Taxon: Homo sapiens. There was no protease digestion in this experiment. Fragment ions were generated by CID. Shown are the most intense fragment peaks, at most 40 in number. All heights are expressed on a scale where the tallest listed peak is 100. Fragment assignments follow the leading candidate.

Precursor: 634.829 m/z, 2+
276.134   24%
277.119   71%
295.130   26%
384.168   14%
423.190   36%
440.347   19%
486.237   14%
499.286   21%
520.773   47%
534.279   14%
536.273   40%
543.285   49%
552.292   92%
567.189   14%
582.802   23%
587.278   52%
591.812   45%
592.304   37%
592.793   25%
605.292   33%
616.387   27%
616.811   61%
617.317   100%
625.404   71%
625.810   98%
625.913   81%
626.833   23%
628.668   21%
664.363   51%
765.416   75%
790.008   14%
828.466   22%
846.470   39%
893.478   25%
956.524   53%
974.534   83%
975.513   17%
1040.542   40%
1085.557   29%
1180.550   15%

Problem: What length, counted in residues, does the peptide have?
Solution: It has 10 residues.

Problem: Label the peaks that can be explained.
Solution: y2 (295.130), y3 (423.190), y4 (536.273), y5 (664.363), y6 (765.416), y7 (893.478), y8 (1040.542), y8++ (520.773), b5 (605.292), b7 (846.470), b8 (974.534), b9++ (552.292), y2-H2O (277.119), b4-H2O (486.237), b5-H2O (587.278), b7-H2O (828.466), b8-H2O (956.524), b9-H2O (1085.557), b9-H2O++ (543.285), int. FQ (276.134), int. KIQE (499.286)

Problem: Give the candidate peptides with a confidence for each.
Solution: {"EVFQTKIQEF": "near certain"}